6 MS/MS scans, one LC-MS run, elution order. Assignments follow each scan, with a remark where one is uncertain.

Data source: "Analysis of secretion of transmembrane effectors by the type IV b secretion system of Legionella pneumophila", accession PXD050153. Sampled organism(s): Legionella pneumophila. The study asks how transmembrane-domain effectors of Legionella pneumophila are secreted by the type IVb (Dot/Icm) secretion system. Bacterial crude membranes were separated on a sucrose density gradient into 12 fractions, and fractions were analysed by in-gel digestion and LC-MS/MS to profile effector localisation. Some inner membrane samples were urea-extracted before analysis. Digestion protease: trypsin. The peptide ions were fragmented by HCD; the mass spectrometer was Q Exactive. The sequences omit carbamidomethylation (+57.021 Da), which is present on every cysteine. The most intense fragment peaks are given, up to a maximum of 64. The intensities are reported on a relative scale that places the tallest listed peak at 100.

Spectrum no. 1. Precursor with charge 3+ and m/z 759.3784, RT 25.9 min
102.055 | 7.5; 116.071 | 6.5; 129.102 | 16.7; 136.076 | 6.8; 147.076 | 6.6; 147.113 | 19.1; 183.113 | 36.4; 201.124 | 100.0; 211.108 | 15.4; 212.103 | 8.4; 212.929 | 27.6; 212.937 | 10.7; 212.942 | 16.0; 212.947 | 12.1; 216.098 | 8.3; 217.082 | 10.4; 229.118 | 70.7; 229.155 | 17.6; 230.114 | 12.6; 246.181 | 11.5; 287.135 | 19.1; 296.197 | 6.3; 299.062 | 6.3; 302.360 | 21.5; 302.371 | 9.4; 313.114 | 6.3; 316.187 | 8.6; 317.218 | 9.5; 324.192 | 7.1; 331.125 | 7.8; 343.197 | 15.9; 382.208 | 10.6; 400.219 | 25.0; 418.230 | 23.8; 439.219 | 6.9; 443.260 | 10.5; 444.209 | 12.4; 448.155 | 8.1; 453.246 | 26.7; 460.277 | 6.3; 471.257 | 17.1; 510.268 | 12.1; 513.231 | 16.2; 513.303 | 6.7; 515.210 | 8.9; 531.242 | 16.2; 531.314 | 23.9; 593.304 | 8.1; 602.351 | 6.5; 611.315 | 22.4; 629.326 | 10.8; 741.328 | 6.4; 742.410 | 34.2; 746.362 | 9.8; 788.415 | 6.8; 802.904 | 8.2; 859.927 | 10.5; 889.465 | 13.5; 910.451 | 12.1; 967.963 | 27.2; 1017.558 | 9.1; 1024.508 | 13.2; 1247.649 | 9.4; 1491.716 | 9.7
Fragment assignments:
m/z 147.113: y1 +K
m/z 246.181: y2 +V
m/z 317.218: y3 +A
m/z 1491.716: y13
m/z 746.362: y13^2+
m/z 802.904: y14^2+ +I
m/z 859.927: y15^2+ +N
m/z 910.451: y16^2+ +T
m/z 967.963: y17^2+ +D
m/z 1024.508: y18^2+ +I
m/z 229.118: b2 +EV
m/z 129.102: y1-H2O
m/z 229.155: y2-NH3
m/z 211.108: b2-H2O
m/z 324.192: b3-H2O
m/z 439.219: b4-H2O
m/z 102.055: a1
m/z 201.124: a2
m/z 313.114: DTN-H2O internal
m/z 331.125: DTN internal
m/z 444.209: IDTN internal
Top candidate: EVIDTNIEETEKTEQAEAVK, probability 90%
Modifications: none | Precursor error: +2.9 ppm | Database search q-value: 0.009

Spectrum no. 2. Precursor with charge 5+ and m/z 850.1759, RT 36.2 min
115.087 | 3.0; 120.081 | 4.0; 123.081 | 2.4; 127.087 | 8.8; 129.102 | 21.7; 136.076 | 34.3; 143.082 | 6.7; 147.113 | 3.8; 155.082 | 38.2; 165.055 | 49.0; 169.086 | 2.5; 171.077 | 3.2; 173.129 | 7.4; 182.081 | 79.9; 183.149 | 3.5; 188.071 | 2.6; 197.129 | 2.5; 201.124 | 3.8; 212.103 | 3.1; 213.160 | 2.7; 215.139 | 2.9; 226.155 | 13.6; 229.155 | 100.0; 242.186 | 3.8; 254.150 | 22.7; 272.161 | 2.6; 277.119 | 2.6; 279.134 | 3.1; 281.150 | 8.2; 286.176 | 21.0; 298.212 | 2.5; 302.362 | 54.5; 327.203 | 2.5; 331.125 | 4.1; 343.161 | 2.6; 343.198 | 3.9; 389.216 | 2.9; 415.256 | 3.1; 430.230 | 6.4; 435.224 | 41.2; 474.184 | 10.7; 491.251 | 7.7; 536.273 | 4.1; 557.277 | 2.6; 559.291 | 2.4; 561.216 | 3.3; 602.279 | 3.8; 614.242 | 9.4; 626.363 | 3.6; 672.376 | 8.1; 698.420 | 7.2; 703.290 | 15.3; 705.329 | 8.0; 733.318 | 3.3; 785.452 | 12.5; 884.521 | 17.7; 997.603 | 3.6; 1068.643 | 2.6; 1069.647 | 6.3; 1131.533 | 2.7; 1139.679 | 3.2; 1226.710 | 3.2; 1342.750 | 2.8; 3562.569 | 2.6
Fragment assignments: none
Top candidate: unknown

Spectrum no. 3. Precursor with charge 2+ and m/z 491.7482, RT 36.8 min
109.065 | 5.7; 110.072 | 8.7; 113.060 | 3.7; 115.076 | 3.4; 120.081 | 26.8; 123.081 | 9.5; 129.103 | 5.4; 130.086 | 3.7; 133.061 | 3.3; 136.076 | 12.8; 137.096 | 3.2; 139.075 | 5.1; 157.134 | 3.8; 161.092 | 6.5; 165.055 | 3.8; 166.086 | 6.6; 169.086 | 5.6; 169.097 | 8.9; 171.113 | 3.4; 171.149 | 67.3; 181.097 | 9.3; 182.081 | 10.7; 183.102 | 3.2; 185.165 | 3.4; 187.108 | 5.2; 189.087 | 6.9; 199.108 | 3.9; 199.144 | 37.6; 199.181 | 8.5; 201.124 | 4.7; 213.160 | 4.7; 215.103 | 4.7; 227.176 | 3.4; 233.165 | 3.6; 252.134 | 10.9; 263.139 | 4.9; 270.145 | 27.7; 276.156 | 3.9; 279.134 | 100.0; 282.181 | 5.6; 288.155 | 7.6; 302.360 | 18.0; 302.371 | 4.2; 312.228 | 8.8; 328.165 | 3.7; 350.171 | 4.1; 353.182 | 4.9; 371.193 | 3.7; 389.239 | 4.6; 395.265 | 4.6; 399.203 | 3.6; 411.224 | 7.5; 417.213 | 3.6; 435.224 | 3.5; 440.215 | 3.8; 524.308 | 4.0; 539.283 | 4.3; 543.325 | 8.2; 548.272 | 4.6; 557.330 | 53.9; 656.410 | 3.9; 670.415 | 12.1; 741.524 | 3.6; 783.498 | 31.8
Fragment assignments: none
Top candidate: unidentified

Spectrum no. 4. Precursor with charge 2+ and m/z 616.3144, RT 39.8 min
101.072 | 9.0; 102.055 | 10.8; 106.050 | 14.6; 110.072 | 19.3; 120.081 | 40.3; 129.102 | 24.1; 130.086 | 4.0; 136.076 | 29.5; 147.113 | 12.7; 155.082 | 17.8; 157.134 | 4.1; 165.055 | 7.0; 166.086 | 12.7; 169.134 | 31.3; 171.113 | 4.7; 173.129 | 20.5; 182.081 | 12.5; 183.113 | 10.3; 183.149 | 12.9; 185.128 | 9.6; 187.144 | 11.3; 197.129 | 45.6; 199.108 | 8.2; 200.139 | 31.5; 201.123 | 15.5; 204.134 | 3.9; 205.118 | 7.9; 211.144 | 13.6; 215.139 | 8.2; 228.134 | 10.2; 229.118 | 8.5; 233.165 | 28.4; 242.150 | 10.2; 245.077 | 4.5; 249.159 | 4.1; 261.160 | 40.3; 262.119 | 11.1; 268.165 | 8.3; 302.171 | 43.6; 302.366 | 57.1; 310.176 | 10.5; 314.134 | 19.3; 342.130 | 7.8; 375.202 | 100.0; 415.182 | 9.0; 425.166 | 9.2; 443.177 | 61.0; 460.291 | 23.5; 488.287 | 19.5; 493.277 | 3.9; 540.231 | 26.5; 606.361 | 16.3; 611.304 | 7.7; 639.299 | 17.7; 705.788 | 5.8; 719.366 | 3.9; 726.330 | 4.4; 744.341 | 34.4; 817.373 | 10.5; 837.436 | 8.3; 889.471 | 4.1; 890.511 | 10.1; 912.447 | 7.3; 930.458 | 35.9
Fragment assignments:
m/z 106.050: y1 +S
m/z 205.118: y2 +V
m/z 302.171: y3 +P
m/z 744.341: y7
m/z 261.160: b2 +LF
m/z 375.202: b3 +N
m/z 488.287: b4 +I
m/z 930.458: b8
m/z 726.330: y7-H2O
m/z 912.447: b8-H2O
m/z 233.165: a2
m/z 460.291: a4
m/z 314.134: PTD internal
m/z 342.130: DEP internal
m/z 443.177: PTDE internal
m/z 540.231: PTDEP internal
m/z 639.299: PTDEPV internal
m/z 102.055: imm E
m/z 120.081: imm F
Top candidate: LFNIPTDEPVS, probability 90%
Modifications: none | Precursor error: +0.8 ppm | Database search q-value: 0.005

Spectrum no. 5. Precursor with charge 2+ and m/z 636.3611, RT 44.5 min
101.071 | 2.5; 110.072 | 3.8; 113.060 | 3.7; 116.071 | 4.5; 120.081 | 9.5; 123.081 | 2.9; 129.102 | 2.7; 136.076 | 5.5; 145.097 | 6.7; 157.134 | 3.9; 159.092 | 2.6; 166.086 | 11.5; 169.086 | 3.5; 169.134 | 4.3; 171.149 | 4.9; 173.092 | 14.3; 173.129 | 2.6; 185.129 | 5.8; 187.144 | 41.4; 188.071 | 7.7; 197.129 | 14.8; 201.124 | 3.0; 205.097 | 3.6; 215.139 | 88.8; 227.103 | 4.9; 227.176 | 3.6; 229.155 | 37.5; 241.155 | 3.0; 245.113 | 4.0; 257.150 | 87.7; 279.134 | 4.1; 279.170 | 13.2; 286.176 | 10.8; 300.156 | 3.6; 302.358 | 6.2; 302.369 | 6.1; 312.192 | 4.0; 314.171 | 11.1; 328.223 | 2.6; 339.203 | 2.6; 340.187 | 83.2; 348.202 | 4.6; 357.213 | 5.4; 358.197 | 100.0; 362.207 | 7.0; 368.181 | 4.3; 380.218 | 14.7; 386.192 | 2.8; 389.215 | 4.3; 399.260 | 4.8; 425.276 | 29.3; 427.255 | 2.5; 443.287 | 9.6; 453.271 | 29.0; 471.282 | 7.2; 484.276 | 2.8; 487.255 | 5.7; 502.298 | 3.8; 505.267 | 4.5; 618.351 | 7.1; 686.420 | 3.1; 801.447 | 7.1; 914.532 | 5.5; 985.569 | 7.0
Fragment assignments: none
Top candidate: no peptide assigned
Several fragments fit a peptide of similar m/z: TAIAIDAIINQK, 2+, precursor 635.87. Ions: b2 173.092, b3 286.176, b4 357.213, y3 389.215, y4 502.298, y6 686.420, y7 801.447, y8 914.532, y9 985.569

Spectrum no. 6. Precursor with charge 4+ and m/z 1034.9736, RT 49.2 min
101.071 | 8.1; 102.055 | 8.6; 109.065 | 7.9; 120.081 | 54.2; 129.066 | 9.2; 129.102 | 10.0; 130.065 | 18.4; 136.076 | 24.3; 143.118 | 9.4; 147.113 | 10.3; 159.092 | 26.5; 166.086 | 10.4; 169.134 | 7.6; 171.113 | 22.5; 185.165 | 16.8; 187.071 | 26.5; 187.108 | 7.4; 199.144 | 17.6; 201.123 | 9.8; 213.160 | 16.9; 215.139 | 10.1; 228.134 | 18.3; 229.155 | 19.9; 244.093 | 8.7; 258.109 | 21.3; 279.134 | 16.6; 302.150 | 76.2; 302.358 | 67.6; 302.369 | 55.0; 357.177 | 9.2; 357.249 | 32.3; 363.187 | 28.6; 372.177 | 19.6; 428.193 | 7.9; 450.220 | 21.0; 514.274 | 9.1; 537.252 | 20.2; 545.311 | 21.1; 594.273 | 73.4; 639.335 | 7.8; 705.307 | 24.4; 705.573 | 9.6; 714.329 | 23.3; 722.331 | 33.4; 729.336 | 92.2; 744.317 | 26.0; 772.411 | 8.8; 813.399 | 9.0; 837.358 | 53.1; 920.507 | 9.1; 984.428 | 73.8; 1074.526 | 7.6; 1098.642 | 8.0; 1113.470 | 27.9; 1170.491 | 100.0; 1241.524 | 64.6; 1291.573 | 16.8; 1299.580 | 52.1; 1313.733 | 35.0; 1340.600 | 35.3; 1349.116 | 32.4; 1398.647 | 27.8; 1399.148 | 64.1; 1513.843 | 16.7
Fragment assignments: none
Top candidate: unassigned